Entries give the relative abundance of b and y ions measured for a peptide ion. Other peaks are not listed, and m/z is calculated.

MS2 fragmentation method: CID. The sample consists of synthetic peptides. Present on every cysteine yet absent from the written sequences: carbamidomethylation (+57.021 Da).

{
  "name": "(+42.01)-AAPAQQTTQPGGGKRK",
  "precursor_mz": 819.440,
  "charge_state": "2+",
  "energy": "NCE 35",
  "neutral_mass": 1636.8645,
  "mz_array": [282.145,303.214,488.330,545.352,579.323,602.373,609.299,643.352,678.871,699.426,710.347,727.397,746.387,762.916,811.394,827.485,928.532,1029.580,1157.639,1285.697,1356.734,1453.787],
  "intensity_array": [0.010,0.020,0.020,0.030,0.020,0.020,0.080,0.040,0.020,0.750,0.070,1.000,0.090,0.310,0.030,0.060,0.120,0.190,0.110,0.030,0.030,0.020],
  "assignment": ["b3","y2","y4","y5","y11++","y6","b6","y12++","y13++","y7","b7","y14++","b15++","y15++","b8","y8","y9","y10","y11","y12","y13","y14"]
}

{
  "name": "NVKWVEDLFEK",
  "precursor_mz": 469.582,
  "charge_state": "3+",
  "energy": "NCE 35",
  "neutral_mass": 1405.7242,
  "mz_array": [147.113,214.119,264.650,268.658,276.155,314.184,326.171,342.214,378.706,390.692,423.224,436.219,440.227,492.761,528.293,533.266,536.308,566.295,597.314,627.361,630.817,646.848,651.335,756.404,780.377,871.431,879.446],
  "intensity_array": [0.020,0.010,0.010,0.050,0.080,0.200,0.190,0.120,0.520,0.160,0.590,0.240,0.060,0.220,0.080,0.170,0.200,0.050,0.030,0.350,0.090,0.090,1.000,0.120,0.340,0.100,0.010],
  "assignment": ["y1","b2","b4++","y4++","y2","b5++","y5++","b3","b6++","y6++","y3","b7++","y7++","b8++","b4","y8++","y4","b9++","y9++","b5","b10++","y10++","y5","b6","y6","b7","y7"]
}

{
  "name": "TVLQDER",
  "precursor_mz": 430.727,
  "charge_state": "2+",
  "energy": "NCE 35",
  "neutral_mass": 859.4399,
  "mz_array": [175.119,201.123,304.162,314.207,330.669,419.188,442.266,547.247,557.293,660.331,686.336],
  "intensity_array": [0.020,0.270,0.090,0.080,0.190,0.070,0.020,0.140,0.070,1.000,0.020],
  "assignment": ["y1","b2","y2","b3","y5++","y3","b4","y4","b5","y5","b6"]
}

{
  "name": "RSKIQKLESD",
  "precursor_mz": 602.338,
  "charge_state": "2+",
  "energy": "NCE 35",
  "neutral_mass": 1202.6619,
  "mz_array": [221.077,244.140,350.119,371.240,372.235,427.782,463.203,485.319,492.303,524.288,535.819,591.298,613.378,719.357,741.473,832.441,854.557,960.536,983.600,1047.568],
  "intensity_array": [0.020,0.060,0.020,0.120,0.050,0.210,0.040,0.110,1.000,0.040,0.560,0.100,0.150,0.050,0.280,0.020,0.210,0.080,0.020,0.010],
  "assignment": ["y2","b2","y3","b6++","b3","b7++","y4","b4","b8++","y9++","b9++","y5","b5","y6","b6","y7","b7","y8","b8","y9"]
}

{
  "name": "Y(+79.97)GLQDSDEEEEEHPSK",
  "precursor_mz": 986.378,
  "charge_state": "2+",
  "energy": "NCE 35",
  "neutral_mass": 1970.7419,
  "mz_array": [301.058,331.198,414.142,468.257,492.717,542.201,557.238,597.299,614.752,657.228,658.268,726.342,744.260,779.811,821.283,836.353,855.384,859.287,864.863,869.809,913.325,988.330,1113.469,1117.372,1228.496,1246.415,1315.528,1375.457,1430.555,1504.500,1558.614,1641.559,1728.719,1825.644],
  "intensity_array": [0.070,0.460,0.160,0.220,0.020,0.250,0.050,0.280,0.040,0.250,0.070,0.520,0.010,0.200,0.140,0.330,0.620,0.260,0.160,0.090,0.220,0.010,0.740,0.160,0.510,0.150,1.000,0.160,0.940,0.190,0.070,0.990,0.010,0.020],
  "assignment": ["b2","y3","b3","y4","y8++","b4","y9++","y5","y10++","b5","y11++","y6","b6","y13++","b13++","y14++","y7","b7","y15++","b14++","b15++","b8","y9","b9","y10","b10","y11","b11","y12","b12","y13","b13","y15","b15"]
}

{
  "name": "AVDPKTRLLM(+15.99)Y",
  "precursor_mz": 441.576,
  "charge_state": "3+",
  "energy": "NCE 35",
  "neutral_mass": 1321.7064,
  "mz_array": [171.113,182.081,286.140,497.806,519.294,571.324,576.808,626.342],
  "intensity_array": [0.080,0.040,0.080,0.030,0.340,0.230,1.000,0.030],
  "assignment": ["b2","y1","b3","b9++","y8++","b10++","y9++","y10++"]
}

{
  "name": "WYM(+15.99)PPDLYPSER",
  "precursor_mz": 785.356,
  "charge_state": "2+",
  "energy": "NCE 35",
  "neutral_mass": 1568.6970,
  "mz_array": [350.150,488.246,488.740,497.185,537.267,610.784,651.310,692.316,764.394,806.318,879.421,919.402,976.473,1073.526,1082.465,1220.562],
  "intensity_array": [0.050,0.230,0.030,0.250,0.090,0.260,0.090,0.020,0.080,0.030,0.010,0.040,0.050,1.000,0.130,0.090],
  "assignment": ["b2","y4","y8++","b3","y9++","y10++","y5","y11++","y6","b6","y7","b7","y8","y9","b8","y10"]
}

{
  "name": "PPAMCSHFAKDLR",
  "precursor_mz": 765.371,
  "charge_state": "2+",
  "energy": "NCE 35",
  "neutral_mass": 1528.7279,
  "mz_array": [266.150,288.203,375.219,397.190,403.230,487.264,531.325,557.221,564.260,567.280,602.362,621.773,632.800,644.253,668.318,678.315,716.845,749.430,781.312,886.489,928.380,973.521,999.418,1127.512,1133.552,1242.539,1264.593,1335.630,1355.624,1432.682],
  "intensity_array": [0.030,1.000,0.010,0.040,0.070,0.010,0.040,0.040,0.020,0.030,0.110,0.020,0.040,0.040,0.240,0.060,0.770,0.130,0.060,0.110,0.100,0.140,0.070,0.180,0.160,0.970,0.050,0.070,0.050,0.050],
  "assignment": ["b3","y2","y6++","b4","y3","y8++","y4","b5","b10++","y9++","y5","b11++","y10++","b6","y11++","b12++","y12++","y6","b7","y7","b8","y8","b9","b10","y9","b11","y10","y11","b12","y12"]
}

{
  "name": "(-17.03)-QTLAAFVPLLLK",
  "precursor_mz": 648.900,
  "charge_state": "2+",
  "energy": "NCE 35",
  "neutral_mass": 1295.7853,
  "mz_array": [260.197,326.171,373.281,397.208,415.281,450.799,468.245,486.365,542.860,583.418,593.384,615.314,682.486,714.382,829.555,900.592,924.519,971.629,1037.603,1150.687],
  "intensity_array": [0.040,0.090,0.020,0.480,0.010,0.030,0.640,0.030,0.030,0.640,0.040,0.540,0.780,0.480,1.000,0.270,0.020,0.020,0.080,0.050],
  "assignment": ["y2","b3","y3","b4","y7++","y8++","b5","y4","y10++","y5","y11++","b6","y6","b7","y7","y8","b9","y9","b10","b11"]
}